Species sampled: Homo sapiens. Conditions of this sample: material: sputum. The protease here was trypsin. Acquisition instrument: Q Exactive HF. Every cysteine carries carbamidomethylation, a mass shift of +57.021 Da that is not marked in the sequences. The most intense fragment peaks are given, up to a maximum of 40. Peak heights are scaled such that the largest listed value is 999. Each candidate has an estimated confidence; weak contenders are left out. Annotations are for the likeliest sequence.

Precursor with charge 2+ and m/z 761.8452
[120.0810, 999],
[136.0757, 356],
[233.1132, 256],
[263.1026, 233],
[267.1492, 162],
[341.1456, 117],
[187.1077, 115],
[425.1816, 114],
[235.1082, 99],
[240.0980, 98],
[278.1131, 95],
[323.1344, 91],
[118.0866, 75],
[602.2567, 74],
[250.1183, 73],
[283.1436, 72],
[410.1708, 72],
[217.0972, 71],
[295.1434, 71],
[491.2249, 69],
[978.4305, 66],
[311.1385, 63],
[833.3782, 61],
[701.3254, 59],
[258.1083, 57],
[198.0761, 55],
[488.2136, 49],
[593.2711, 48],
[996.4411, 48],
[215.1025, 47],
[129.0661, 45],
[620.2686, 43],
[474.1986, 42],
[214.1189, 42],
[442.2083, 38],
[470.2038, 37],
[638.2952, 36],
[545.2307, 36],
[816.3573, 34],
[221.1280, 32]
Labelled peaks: 118.0866 is y1 +V; 233.1132 is y2 +D; 258.1083 is b2 +EQ; 620.2686 is b6; 833.3782 is b8 +VN; 996.4411 is b9 +Y; 215.1025 is y2-18; 240.0980 is b2-18; 341.1456 is b3-18; 488.2136 is b4-18; 545.2307 is b5-18; 602.2567 is b6-18; 701.3254 is b7-18; 816.3573 is b8-17; 978.4305 is b9-18; 214.1189 is internal-VN; 235.1082 is internal-FD-28; 250.1183 is internal-NY-28; 263.1026 is internal-FD; 267.1492 is internal-FF-28; 278.1131 is internal-NY; 283.1436 is internal-YF-28; 295.1434 is internal-FF; 311.1385 is internal-YF; 410.1708 is internal-FFD; 425.1816 is internal-NYF; 120.0810 is imm F; 136.0757 is imm Y
Potential peptides:
#1 EQTFGGVNYFFDV	secure, 99%
Modified residues: none
Formula: C72H95N15O22
Matched intensity: 84%
Backbone bonds with an ion: 6 of 12
Source protein: Cystatin-S (CST4, P01036)
Neutral mass: 1521.676 Da
Order not fixed by the main ion series: E1-Q2, T3-G6, V7-N8